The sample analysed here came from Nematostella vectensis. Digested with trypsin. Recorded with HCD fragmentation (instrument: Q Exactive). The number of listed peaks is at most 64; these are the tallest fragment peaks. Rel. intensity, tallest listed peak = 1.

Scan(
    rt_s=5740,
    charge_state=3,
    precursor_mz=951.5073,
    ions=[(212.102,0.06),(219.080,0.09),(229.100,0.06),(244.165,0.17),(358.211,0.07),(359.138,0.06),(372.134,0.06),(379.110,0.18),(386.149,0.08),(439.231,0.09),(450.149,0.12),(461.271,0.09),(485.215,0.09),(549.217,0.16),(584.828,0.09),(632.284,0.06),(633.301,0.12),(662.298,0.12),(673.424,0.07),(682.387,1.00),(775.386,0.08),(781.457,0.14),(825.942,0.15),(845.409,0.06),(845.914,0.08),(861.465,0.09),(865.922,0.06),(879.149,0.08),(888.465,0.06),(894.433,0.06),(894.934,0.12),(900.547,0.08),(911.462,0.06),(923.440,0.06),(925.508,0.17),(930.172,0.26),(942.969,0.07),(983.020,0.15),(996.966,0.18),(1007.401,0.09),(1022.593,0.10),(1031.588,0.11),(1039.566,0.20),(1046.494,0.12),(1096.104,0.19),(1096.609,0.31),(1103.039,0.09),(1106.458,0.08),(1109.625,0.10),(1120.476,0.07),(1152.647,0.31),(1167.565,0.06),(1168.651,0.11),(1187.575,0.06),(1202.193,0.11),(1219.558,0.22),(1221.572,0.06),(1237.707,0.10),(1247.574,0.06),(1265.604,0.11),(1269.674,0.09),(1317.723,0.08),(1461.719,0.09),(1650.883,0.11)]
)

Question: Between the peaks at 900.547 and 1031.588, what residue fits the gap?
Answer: Subtraction gives 131.041, which matches the residue mass of methionine (M) (131.040).

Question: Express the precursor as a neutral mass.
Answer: The expression (m/z − 1.00728) × 3 evaluates to 2851.500 Da.

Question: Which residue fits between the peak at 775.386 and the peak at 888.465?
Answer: Observed 113.079, residue mass 113.084, matched to leucine or isoleucine (L/I).

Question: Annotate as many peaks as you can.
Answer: 219.080 = b2 | 379.110 = b3 | 386.149 = b4-CH4SO | 450.149 = b4 | 461.271 = y4 | 485.215 = b5-CH4SO | 549.217 = b5 | 584.828 = y10 2+ | 662.298 = b6 | 673.424 = y6 | 775.386 = b7 | 825.942 = y14 2+ | 861.465 = y15 2+ | 888.465 = b8 | 900.547 = y8 | 911.462 = b16 2+ | 925.508 = y16 2+ | 930.172 = precursor-CH4SO 3+ | 983.020 = y17 2+ | 1031.588 = y9 | 1039.566 = y18 2+ | 1096.104 = y19 2+ | 1096.609 = y19 2+ M+1 | 1152.647 = y20 2+ | 1168.651 = y10 | 1202.193 = y21 2+ | 1237.707 = y22 2+ | 1317.723 = y23 2+ | 1650.883 = y14

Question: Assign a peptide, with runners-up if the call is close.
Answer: M(ox)AC(cam)AVLLLDKAPTFHHMQVLVNTVK
Reliability: 0.99

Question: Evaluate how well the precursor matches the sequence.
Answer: The error is +3.1 ppm, given a calculated m/z of 951.5043.